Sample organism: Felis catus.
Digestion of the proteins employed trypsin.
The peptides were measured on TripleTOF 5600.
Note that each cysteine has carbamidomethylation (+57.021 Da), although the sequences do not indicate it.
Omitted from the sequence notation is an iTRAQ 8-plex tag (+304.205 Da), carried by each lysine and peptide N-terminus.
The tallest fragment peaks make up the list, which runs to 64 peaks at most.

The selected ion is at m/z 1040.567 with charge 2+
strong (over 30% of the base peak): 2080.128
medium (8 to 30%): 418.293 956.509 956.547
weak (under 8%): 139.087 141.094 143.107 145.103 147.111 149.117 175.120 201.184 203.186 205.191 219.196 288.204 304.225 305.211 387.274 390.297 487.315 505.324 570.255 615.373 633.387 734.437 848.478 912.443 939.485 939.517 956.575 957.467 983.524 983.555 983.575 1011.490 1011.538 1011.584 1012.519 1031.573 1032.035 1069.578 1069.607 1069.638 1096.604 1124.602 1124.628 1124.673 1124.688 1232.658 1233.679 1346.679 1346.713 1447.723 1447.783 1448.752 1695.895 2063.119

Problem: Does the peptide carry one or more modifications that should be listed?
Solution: No, none to report.

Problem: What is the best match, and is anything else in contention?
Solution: ISQTNYIPTQQDVLR
Match confidence: high, 99%

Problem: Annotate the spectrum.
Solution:
mz,ion
2080.128,prec
956.509,y8
418.293,b1
1011.538,b6
1124.628,b7
387.274,y3
305.211,intact tag
848.478,b5
175.120,y1
633.387,b3
390.297,a1
1069.607,y9
505.324,b2
1346.713,y11
570.255,int. PTQQD
939.485,y8-NH3
1232.658,y10
615.373,b3-H2O
487.315,b2-H2O
734.437,b4
288.204,y2
1031.573,prec-H2O++